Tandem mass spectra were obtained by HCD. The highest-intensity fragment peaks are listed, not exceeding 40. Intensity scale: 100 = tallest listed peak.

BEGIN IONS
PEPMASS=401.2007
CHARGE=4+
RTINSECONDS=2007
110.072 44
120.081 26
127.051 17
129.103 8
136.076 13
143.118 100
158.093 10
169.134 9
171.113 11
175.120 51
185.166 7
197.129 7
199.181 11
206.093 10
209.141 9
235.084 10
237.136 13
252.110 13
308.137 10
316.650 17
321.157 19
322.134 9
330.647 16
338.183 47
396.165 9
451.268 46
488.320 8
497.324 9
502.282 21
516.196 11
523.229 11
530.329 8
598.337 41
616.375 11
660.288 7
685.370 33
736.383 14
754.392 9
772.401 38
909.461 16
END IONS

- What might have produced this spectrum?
  GLGDNHVHSSFIYR [almost certain, 99%]

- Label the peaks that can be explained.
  [(175.120, "y1"), (338.183, "y2"), (451.268, "y3"), (598.337, "y4"), (685.370, "y5"), (772.401, "y6"), (909.461, "y7"), (171.113, "b2"), (158.093, "y1-NH3"), (321.157, "y2-NH3"), (754.392, "y6-H2O"), (143.118, "a2"), (209.141, "int(HV-CO)"), (237.136, "int(HV)"), (252.110, "int(NH)"), (110.072, "Imm-H"), (120.081, "Imm-F"), (136.076, "Imm-Y")]